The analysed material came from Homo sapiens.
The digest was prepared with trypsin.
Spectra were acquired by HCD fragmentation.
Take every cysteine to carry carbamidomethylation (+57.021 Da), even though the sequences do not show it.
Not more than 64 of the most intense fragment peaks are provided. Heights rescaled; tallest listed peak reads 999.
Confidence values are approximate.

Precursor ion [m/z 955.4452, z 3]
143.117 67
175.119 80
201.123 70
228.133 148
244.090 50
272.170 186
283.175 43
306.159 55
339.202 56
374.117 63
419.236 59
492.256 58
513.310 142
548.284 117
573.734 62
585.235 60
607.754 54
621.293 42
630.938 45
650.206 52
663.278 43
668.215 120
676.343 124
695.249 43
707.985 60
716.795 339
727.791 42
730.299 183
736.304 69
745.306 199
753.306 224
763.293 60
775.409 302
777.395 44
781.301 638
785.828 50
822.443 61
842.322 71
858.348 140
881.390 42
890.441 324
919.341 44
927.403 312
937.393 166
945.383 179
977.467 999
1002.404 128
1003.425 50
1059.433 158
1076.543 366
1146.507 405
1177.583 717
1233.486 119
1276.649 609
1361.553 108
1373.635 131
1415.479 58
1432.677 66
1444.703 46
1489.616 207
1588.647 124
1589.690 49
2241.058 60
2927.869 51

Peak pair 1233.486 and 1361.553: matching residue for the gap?
The residue matching the gap of 128.067 is glutamine (Q), residue mass 128.059.

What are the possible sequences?
[Acetyl]-SDEEARQSGGSSQAGVVTVSDVQELMR (prob. 99%)

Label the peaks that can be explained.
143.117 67 ?
175.119 80 y1+
201.123 70 int(VT)
228.133 148 int(VQ)
244.090 50 ?
272.170 186 ?
283.175 43 ?
306.159 55 y2+
339.202 56 ?
374.117 63 b3+
419.236 59 y3+
492.256 58 ?
513.310 142 ?
548.284 117 y4+
573.734 62 b11++
585.235 60 ?
607.754 54 ?
621.293 42 ?
630.938 45 ?
650.206 52 ?
663.278 43 ?
668.215 120 ?
676.343 124 y5+
695.249 43 ?
707.985 60 ?
716.795 339 b14++
727.791 42 ?
730.299 183 b6+
736.304 69 b15-H2O++
745.306 199 b15++
753.306 224 ?
763.293 60 ?
775.409 302 y6+
777.395 44 ?
781.301 638 ?
785.828 50 b16-H2O++
822.443 61 ?
842.322 71 ?
858.348 140 b7+
881.390 42 ?
890.441 324 y7+
919.341 44 ?
927.403 312 ?
937.393 166 ?
945.383 179 b8+
977.467 999 y8+
1002.404 128 b9+
1003.425 50 ?
1059.433 158 b10+
1076.543 366 y9+
1146.507 405 ?
1177.583 717 y10+
1233.486 119 b12+
1276.649 609 y11+
1361.553 108 b13+
1373.635 131 ?
1415.479 58 ?
1432.677 66 ?
1444.703 46 ?
1489.616 207 b15+
1588.647 124 ?
1589.690 49 ?
2241.058 60 ?
2927.869 51 ?

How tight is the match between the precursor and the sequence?
We calculate m/z 955.4491, so the error is -4.1 ppm.

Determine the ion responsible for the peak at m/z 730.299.
The peak at m/z 730.299 comes from b6+, that is, the first 6 residues (SDEEAR), charge 1+.